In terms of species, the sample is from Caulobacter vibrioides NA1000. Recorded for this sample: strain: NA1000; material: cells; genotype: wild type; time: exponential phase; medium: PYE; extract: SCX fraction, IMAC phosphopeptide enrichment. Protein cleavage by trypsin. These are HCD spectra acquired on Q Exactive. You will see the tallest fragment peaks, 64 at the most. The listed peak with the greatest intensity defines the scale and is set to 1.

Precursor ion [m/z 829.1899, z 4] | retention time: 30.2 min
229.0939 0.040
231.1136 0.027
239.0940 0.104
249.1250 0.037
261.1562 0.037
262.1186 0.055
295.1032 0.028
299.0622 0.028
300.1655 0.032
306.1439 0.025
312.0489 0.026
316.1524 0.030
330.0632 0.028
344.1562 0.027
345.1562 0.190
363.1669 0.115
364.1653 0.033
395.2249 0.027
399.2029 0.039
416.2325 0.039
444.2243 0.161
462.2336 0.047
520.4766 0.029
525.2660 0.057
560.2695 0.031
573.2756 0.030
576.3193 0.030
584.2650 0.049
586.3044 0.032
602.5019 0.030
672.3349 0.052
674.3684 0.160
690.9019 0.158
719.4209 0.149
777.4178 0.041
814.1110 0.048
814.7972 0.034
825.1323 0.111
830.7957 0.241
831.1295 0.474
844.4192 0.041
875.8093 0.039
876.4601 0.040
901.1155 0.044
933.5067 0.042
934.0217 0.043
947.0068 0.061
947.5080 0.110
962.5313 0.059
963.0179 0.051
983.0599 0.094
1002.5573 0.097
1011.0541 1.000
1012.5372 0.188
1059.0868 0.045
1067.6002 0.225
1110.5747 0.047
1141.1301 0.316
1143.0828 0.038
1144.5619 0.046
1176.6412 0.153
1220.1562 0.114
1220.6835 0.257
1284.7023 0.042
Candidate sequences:
  GGFTVDLGGASAFLPGSQVDIRPVRDVGPLMGK 90%
Modified residues: none | Chemical formula: C147H237N41O44S | Matched intensity: 52% | Backbone bonds with an ion: 11 of 32 | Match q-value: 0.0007 | From protein: 30S ribosomal protein S1 (CCNA_03702, A0A0H3CCW5) | Organism: Caulobacter vibrioides | Measured neutral mass: 3312.730 Da
Fragment ions: 1011.0541 y19++, 1141.1301 y21++, 1067.6002 y20++, 345.1562 b4-H2O, 444.2243 b5-H2O, 674.3684 y19+++, 1176.6412 y22++, 719.4209 y13++, 363.1669 b4, 1220.1562 y23++, 1002.5573 y19-NH3++, 962.5313 y18++, 262.1186 b3, 672.3349 b7-H2O, 584.2650 int. PGSQVD, 462.2336 b5, 1059.0868 y20-NH3++, 934.0217 y17++, 249.1250 int. FT, 316.1524 int. TVD, 576.3193 y11-NH3++, 231.1136 int. FT-H2O, 306.1439 int. GFT